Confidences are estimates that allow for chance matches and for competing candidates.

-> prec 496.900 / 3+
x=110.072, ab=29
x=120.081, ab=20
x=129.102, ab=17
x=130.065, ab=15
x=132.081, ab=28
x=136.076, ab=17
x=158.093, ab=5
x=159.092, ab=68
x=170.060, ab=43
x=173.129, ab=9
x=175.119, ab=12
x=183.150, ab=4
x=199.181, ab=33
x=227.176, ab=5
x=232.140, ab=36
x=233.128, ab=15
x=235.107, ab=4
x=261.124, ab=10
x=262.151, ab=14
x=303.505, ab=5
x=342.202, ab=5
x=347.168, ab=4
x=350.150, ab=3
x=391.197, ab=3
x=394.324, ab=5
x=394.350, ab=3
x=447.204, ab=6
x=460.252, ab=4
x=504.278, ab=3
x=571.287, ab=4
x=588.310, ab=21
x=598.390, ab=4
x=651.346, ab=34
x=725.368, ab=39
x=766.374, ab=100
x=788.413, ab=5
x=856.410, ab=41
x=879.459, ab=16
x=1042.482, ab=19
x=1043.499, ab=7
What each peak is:
175.12,y1+
232.14,y2+
347.17,y3+
460.25,y4+
588.31,y5+
725.37,y6+
856.41,y7+
1042.48,y8+
447.20,b3+
158.09,y1-NH3+
571.29,y5-NH3+
233.13,internal PY-CO
261.12,internal PY
350.15,internal YW
110.07,immonium H
136.08,immonium Y
159.09,immonium W
Putative peptide: WPYWMHQLDGR
How sure: 99%
Mods: none; Molecular formula: C70H93N19O16S; Theoretical neutral mass: 1487.6768 Da; Intensity explained: 47%; Bond coverage: 8 of 10; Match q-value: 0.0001; Neutral mass: 1487.678 Da; Order not fixed by the main ion series: W1-Y3

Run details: The biological material was derived from Schistosoma mansoni. Recorded for this sample: material: esophageal fragment; time: adult, 45 days after mouse infection. Protease used: trypsin.